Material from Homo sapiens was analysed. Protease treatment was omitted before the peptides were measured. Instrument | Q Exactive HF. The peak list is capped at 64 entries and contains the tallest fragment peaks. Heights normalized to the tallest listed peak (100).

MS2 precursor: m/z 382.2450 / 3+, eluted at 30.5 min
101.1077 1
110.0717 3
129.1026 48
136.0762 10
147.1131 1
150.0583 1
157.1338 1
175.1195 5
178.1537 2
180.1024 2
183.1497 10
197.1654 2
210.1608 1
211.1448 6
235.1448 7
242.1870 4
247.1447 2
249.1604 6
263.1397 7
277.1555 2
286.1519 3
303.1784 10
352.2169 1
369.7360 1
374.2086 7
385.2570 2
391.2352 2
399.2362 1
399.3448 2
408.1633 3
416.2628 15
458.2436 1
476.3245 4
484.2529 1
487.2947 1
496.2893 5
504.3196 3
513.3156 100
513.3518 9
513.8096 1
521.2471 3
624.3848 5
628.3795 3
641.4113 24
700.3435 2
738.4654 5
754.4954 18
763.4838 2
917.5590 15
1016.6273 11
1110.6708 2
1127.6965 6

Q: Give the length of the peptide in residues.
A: 9 residues long.

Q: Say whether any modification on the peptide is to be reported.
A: No reportable modification.

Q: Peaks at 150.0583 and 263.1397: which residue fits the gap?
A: The spacing of 113.0814 matches leucine or isoleucine (L/I), whose residue mass is 113.0841.

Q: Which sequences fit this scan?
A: KLRDKLKLM (99%)

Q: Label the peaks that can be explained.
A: y1 +M 150.0583 | y2 +L 263.1397 | y3 +K 391.2352 | y4 +L 504.3196 | y8 1016.6273 | b2 +KL 242.1870 | b4 +RD 513.3156 | b5 +K 641.4113 | b6 +L 754.4954 | y3-NH3 374.2086 | y4-NH3 487.2947 | b4-NH3 496.2893 | b5-NH3 624.3848 | a1 101.1077

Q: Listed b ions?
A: b2, b4, b5 and b6.